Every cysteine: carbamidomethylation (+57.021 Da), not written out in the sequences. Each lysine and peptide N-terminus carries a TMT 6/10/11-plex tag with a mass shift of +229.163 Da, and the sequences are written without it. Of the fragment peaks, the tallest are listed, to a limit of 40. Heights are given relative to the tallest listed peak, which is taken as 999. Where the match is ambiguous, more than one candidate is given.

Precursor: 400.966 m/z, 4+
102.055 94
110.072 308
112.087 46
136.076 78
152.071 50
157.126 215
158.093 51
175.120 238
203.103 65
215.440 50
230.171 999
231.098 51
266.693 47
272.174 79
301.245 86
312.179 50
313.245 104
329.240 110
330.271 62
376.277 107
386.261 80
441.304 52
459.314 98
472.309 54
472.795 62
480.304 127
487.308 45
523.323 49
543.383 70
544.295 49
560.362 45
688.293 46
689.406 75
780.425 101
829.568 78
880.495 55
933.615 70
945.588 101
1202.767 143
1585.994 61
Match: FESM(ox)AEEKR
Confidence: fairly high
Mods: oxidation on M4
Molecular formula: C63[13C]8H115N15[15N]2O22S
Calculated mass: 1599.8332 Da
Matched intensity: 34%
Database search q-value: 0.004
Species: Homo sapiens
Precursor neutral mass: 1599.835 Da
Identified fragments:
Imm-E: 102.055
Imm-R-NH3: 112.087
y1-NH3: 158.093
y1: 175.120
cleaved tag: 230.171
y2++: 266.693

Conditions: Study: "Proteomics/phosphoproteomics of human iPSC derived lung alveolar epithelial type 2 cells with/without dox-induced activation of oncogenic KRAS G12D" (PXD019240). Sample: Homo sapiens. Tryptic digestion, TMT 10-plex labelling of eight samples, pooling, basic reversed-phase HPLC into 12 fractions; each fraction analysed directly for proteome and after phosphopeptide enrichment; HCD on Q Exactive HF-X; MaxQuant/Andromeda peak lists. The sample: strain: iPSC line with NKX2-1 GFP and SFTPC tdTomato reporters; material: iPSC-derived alveolar epithelial type 2 cells; genotype: doxycycline-inducible KRAS G12D in AAVS1; extract: whole proteome; tmt mix: doxycycline vs vehicle. The digestion used trypsin. Instrument of acquisition: Q Exactive HF-X. Charge deconvolution was applied to those fragments whose charge was readable.